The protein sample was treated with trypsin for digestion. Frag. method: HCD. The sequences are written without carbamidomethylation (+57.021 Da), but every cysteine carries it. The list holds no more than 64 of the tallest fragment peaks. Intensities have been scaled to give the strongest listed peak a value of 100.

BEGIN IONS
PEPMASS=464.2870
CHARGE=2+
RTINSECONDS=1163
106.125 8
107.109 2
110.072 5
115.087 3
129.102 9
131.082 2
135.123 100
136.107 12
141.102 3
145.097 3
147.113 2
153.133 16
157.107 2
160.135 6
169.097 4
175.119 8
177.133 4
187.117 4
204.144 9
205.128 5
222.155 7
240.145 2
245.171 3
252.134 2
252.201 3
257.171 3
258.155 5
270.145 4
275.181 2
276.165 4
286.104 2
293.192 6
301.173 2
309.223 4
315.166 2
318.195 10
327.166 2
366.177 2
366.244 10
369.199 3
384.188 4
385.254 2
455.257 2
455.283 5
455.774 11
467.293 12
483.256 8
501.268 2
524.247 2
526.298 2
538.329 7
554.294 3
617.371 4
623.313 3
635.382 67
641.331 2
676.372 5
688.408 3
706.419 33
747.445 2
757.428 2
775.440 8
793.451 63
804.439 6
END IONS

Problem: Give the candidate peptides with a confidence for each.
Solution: K[Label:13C(6)]SAPATGGVK[Label:13C(6)] [near certain, 99%]

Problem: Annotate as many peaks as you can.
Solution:
mz,ion
135.123,y1-H2O
136.107,y1-NH3
141.102,AP-CO internal
153.133,y1
169.097,AP internal
204.144,b2-H2O
205.128,b2-NH3
222.155,b2
252.134,PAT-H2O internal
252.201,y2
270.145,PAT internal
275.181,b3-H2O
276.165,b3-NH3
293.192,b3
301.173,b7-H2O 2+
309.223,y3
315.166,TGGV internal
318.195,y7 2+
327.166,SAPA internal
366.244,y4
384.188,PATGG internal
455.283,precursor-H2O 2+
455.774,precursor-NH3 2+
467.293,y5
483.256,PATGGV internal
538.329,y6
617.371,y7-H2O
635.382,y7
676.372,b8
688.408,y8-H2O
706.419,y8
747.445,a9
757.428,b9-H2O
775.440,b9
793.451,y9

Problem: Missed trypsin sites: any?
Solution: No, none.

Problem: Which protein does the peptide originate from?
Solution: Histone H3.1 (H3c1, P68433), residues 28 to 37; number of other genes with the same peptide: 5.